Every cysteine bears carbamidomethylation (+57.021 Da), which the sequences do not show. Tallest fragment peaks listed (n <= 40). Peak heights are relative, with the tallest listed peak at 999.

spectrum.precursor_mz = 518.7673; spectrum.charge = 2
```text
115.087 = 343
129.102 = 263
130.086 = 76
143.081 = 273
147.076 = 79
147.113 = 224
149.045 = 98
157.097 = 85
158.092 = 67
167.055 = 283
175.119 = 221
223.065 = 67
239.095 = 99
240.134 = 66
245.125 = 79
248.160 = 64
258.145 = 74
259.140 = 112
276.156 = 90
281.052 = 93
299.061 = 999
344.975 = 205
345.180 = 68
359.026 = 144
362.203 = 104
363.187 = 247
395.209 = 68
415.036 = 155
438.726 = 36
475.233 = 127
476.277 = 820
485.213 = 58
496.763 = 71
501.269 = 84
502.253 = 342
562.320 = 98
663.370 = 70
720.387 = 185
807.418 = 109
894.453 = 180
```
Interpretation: AASSGTSLNTK
Estimated probability: 99%
Alternatives: nothing close
PTMs: none | Calculated monoisotopic mass: 1035.5197 Da | Error: +0.4 ppm | Matched intensity: 31% | Backbone bonds with an ion: 8 of 10 | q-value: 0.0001 | Neutral mass: 1035.520 Da
What each peak is: {"115.09": "a2", "143.08": "b2", "129.10": "y1-H2O", "147.11": "y1", "720.39": "y7", "894.45": "y9", "807.42": "y8", "362.20": "y3", "562.32": "y5", "130.09": "y1-NH3", "663.37": "y6", "395.21": "y8-H2O^2+", "345.18": "y3-NH3", "248.16": "y2", "438.73": "y9-H2O^2+"}

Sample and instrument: enzyme=trypsin. MS instrument: Q Exactive.